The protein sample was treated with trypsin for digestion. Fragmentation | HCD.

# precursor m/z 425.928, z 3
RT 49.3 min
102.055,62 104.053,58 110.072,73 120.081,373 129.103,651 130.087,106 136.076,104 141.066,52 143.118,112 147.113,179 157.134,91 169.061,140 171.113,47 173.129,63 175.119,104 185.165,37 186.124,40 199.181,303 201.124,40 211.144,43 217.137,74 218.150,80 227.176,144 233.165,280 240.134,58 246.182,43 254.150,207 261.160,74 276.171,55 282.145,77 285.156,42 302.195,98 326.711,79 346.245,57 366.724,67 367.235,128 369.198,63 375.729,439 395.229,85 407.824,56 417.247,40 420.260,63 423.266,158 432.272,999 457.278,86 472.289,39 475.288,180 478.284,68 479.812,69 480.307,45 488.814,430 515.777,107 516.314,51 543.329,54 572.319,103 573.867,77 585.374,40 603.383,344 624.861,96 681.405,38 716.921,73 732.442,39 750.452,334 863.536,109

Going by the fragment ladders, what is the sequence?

The precursor has m/z 425.928 and charge 3+, which gives a neutral mass of 1274.762 Da.

y series, C-terminal end first, starting from the mass of water plus a proton (19.018):
y1 147.113: +128.095 = K
y2 218.150: +71.037 = A
y3 346.245: +128.095 = K
y4 475.288: +129.043 = E
y5 603.383: +128.095 = K
y6 750.452: +147.069 = F
y7 863.536: +113.084 = L/I
Subtracting the last y ion from MH+: 412.23 = a gap that this step does not resolve

From these steps alone: (412.23 Da)LFKEKAK. L is written for L/I.

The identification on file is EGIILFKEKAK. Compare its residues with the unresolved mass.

412.23 Da is EGII, whose residues add up to 412.232.
Whole peptide: calculated 1274.760 Da, measured 1274.762.

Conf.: 99%
What each peak is:
102.055  a(1)
120.081  imm(F)
129.103  y(1)-H2O
130.087  y(1)-NH3
143.118  int. GI-CO
147.113  y(1)
169.061  b(2)-H2O
171.113  int. GI
199.181  int. II-CO
201.124  y(2)-NH3
218.150  y(2)
227.176  int. II
233.165  int. LF-CO
261.160  int. LF
276.171  int. FK
282.145  b(3)-H2O
302.195  y(5)++
346.245  y(3)
366.724  y(6)-H2O++
375.729  y(6)++
395.229  b(4)-H2O
423.266  y(7)-H2O++
432.272  y(7)++
457.278  y(4)-H2O
475.288  y(4)
479.812  y(8)-H2O++
488.814  y(8)++
573.867  y(10)++
585.374  y(5)-H2O
603.383  y(5)
732.442  y(6)-H2O
750.452  y(6)
863.536  y(7)